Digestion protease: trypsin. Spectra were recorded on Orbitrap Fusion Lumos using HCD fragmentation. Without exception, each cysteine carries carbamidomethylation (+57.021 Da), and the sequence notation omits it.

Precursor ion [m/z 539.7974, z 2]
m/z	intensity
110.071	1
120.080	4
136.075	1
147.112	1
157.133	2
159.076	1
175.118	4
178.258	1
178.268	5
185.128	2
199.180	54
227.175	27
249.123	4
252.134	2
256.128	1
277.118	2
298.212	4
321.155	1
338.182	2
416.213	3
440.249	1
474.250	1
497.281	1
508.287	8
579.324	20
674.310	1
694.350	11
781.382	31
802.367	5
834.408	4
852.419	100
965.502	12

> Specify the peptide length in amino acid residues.
10 residues in total.

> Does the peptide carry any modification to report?
None to report.

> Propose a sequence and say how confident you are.
- LLASDAGLYR, probability 0.99

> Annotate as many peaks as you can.
136.08 is imm(Y), 157.13 is LA-28 internal, 159.08 is AS internal, 175.12 is y1, 185.13 is LA internal, 199.18 is a2, 227.18 is b2, 298.21 is b3, 321.16 is y2-17, 338.18 is y2, 474.25 is y9-18^2+, 508.29 is y4, 579.32 is y5, 694.35 is y6, 781.38 is y7, 834.41 is y8-18, 852.42 is y8, 965.50 is y9